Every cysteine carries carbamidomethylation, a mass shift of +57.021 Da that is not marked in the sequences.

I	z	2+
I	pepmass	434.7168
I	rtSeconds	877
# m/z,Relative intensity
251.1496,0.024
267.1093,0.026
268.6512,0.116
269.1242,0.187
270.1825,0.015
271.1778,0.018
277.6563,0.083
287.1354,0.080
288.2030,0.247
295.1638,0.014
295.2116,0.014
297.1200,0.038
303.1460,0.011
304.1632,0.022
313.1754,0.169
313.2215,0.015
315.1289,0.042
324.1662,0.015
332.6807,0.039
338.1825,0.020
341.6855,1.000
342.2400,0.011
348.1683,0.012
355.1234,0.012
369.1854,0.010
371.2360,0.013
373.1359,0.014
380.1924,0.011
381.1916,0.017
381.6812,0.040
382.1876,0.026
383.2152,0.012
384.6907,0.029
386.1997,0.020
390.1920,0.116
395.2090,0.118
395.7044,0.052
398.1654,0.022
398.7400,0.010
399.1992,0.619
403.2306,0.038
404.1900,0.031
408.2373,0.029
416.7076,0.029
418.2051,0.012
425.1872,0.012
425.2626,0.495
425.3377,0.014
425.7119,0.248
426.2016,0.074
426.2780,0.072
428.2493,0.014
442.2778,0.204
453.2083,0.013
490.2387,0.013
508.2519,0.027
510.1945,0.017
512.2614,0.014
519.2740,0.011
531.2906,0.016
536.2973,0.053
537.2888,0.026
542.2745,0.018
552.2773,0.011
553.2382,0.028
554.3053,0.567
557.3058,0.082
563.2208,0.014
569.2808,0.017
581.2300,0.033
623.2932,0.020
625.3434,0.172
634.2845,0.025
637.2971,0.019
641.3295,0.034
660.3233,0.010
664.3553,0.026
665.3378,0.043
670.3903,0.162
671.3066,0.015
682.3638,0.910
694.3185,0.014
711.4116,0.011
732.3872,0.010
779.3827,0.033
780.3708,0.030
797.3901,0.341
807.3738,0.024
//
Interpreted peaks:
int HL	251.1496
int EH	267.1093
y4-H2O++	268.6512
y2-NH3+	271.1778
y4++	277.6563
a4+	287.1354
y2+	288.2030
b4-H2O+	297.1200
y5++	313.1754
b4+	315.1289
y6-H2O++	332.6807
y6++	341.6855
int DGAE	373.1359
int EHL	380.1924
y7-H2O++	390.1920
y7++	399.1992
y3-NH3+	408.2373
y3+	425.2626
precursor-H2O++	425.7119
precursor-NH3++	426.2016
y4-H2O+	536.2973
a6+	553.2382
y4+	554.3053
b6-H2O+	563.2208
b6+	581.2300
y5+	625.3434
y6-H2O+	664.3553
y6-NH3+	665.3378
y6+	682.3638
b7+	694.3185
y7-H2O+	779.3827
y7-NH3+	780.3708
y7+	797.3901
Best match: ADGAEHLR
Estimated confidence: near certain, 99%
PTMs: none; Theoretical neutral mass: 867.4199 Da; Mass error: -1.0 ppm; Explained intensity: 77%; From protein: histidine kinase (asgA, Q1D8Y4); Species: Myxococcus xanthus; Measured neutral mass: 867.419 Da; Residues the ladder does not order: none

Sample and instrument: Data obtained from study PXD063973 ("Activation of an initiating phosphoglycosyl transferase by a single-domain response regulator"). Species sampled: Myxococcus xanthus DK 1622. Sample details: strain: DK1622 background; material: cells. Digested with trypsin. Mass spectrometer Orbitrap Exploris 480, fragmentation HCD.